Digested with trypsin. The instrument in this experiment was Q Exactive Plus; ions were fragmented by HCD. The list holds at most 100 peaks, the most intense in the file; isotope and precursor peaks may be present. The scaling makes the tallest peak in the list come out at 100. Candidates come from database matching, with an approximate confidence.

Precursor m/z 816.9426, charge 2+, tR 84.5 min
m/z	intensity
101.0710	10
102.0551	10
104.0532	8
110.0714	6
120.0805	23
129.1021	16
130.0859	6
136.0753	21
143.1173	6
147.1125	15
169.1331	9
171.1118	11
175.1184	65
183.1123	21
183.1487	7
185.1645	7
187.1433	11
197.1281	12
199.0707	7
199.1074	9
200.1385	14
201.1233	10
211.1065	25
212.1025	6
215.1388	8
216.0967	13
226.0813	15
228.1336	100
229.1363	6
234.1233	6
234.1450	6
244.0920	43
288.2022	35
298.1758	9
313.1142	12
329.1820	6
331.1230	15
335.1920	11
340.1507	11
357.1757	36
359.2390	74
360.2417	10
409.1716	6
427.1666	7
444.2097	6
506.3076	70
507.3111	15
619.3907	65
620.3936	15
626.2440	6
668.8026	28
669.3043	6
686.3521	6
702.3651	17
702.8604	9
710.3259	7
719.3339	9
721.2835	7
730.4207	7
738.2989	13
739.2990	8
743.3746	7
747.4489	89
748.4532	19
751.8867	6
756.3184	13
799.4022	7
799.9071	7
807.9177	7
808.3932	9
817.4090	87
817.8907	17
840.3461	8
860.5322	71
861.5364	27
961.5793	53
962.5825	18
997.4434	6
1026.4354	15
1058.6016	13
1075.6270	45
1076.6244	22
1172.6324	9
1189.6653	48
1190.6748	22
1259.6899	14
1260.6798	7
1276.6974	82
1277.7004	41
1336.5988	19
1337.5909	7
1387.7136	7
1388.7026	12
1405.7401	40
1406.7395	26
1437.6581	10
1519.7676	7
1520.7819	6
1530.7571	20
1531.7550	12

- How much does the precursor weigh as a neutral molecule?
  1631.871 Da = 2 × (m/z − 1.00728).

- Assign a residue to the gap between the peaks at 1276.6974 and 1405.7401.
  The distance between the peaks is 129.0427, which fits the residue mass of glutamate (E), 129.0426.

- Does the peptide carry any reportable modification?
  No reportable modification.

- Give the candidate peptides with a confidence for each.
  INESNNTLQLFALR (near certain)

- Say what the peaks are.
  175.1184 [y1 +R] | 288.2022 [y2 +L] | 359.2390 [y3 +A] | 506.3076 [y4 +F] | 619.3907 [y5 +L] | 747.4489 [y6 +Q] | 860.5322 [y7 +L] | 961.5793 [y8 +T] | 1075.6270 [y9 +N] | 1189.6653 [y10 +N] | 1276.6974 [y11 +S] | 1405.7401 [y12 +E] | 228.1336 [b2 +IN] | 357.1757 [b3 +E] | 444.2097 [b4 +S] | 730.4207 [y6-17] | 1058.6016 [y9-17] | 1172.6324 [y10-17] | 1388.7026 [y12-17] | 751.8867 [y13-17^2+] | 211.1065 [b2-17] | 340.1507 [b3-17] | 756.3184 [b7-17] | 200.1385 [a2] | 329.1820 [a3] | 187.1433 [internal TL-28] | 197.1281 [internal TL-18] | 215.1388 [internal TL] | 216.0967 [internal NT] | 226.0813 [internal NE-18] | 244.0920 [internal NE] | 313.1142 [internal NES-18] | 331.1230 [internal NES] | 101.0710 [Imm-Q] | 102.0551 [Imm-E] | 120.0805 [Imm-F] | 229.1363 [b2 isotope] | 360.2417 [y3 isotope] | 507.3111 [y4 isotope] | 620.3936 [y5 isotope] | 748.4532 [y6 isotope] | 861.5364 [y7 isotope] | 962.5825 [y8 isotope] | 1076.6244 [y9 isotope] | 1190.6748 [y10 isotope] | 1277.7004 [y11 isotope] | 1406.7395 [y12 isotope]

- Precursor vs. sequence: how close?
  Computed m/z 816.9388, giving +4.6 ppm error.